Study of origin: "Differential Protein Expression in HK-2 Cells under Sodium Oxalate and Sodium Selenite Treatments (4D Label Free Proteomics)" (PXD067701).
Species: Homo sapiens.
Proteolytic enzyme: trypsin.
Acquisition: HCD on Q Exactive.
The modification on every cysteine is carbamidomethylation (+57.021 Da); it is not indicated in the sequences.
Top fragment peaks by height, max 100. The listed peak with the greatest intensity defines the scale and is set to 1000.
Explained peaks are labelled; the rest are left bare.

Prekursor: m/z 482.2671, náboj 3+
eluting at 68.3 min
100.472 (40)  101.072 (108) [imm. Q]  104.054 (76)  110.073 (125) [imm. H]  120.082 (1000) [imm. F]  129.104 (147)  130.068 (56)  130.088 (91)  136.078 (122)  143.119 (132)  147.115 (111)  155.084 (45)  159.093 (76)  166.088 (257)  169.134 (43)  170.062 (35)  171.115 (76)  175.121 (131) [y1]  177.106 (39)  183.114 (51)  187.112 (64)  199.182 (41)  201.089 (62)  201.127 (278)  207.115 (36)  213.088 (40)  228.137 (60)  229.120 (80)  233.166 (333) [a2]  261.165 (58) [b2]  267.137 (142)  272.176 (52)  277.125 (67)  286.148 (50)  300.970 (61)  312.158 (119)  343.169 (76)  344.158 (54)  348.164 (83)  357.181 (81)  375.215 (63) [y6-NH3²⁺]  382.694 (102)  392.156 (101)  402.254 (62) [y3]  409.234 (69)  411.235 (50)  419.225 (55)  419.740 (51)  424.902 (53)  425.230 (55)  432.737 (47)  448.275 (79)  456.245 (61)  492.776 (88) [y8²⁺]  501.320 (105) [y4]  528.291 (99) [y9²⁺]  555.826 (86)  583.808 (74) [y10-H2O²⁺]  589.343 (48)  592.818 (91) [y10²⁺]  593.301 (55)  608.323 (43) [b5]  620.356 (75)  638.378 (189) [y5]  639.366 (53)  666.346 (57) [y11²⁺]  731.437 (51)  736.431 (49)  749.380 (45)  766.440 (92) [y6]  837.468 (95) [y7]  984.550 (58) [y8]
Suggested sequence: LFEAFAQHVLNR (0.99)
Explained intensity: 42%
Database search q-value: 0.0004
Protein's organism: Homo sapiens
Observed mass: 1443.779 Da
Termini: one end was not made by the enzyme